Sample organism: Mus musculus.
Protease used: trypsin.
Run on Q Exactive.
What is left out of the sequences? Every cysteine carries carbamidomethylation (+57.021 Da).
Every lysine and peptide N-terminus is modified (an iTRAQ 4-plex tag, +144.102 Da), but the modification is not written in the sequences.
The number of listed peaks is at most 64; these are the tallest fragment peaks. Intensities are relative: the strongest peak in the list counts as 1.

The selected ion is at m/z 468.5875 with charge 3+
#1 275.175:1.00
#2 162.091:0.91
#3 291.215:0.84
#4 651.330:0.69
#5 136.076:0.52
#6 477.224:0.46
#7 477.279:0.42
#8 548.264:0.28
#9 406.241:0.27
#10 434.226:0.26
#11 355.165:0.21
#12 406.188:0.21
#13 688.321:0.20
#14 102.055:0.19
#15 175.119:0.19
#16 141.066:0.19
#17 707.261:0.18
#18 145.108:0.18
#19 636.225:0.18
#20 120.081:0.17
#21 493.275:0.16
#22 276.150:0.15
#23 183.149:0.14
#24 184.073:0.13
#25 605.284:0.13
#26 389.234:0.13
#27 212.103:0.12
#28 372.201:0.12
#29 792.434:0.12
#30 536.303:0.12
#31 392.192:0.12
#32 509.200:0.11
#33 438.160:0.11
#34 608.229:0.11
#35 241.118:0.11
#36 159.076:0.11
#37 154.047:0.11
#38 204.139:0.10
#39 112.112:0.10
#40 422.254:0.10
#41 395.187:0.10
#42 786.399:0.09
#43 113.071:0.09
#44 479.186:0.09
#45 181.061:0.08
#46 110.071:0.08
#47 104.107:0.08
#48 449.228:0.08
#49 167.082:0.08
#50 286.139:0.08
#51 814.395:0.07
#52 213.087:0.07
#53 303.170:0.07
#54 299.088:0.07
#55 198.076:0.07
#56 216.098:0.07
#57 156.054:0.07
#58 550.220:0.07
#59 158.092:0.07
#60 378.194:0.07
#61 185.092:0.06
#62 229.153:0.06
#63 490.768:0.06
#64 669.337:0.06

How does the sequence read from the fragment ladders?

The precursor ion at m/z 468.5875 carries charge 3+, so its neutral mass is 1402.741 Da.

Here is the y series, read from the C-terminus and starting from water plus a proton (19.018):
y1 291.215: +272.197 = K(+144.10)
y2 406.241: +115.026 = D
y3 477.279: +71.038 = A
Subtract the last y ion from the whole peptide (MH+): 926.47 = a stretch of undetermined residues

b ions: N-terminus first, starting mass one proton (1.007):
b1 276.150: +275.143 = M with the terminal +144.10
b2 389.234: +113.084 = L/I
b3 536.303: +147.069 = F
b4 651.330: +115.027 = D
b5 814.395: +163.065 = Y

From b 814.395, y 477.279 and the neutral mass: 113.08 = L/I

Sequence matched: MLFDYLADK (theoretical mass 1402.741 Da). The mass differences alone cannot distinguish L from I.

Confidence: almost certain
Interpreted peaks: 291.215: y1+, 651.330: b4+, 136.076: Imm-Y, 477.279: y3+, 406.241: y2+, 145.108: tag ion, 120.081: Imm-F, 276.150: b1+, 389.234: b2+, 536.303: b3+, 786.399: a5+, 814.395: b5+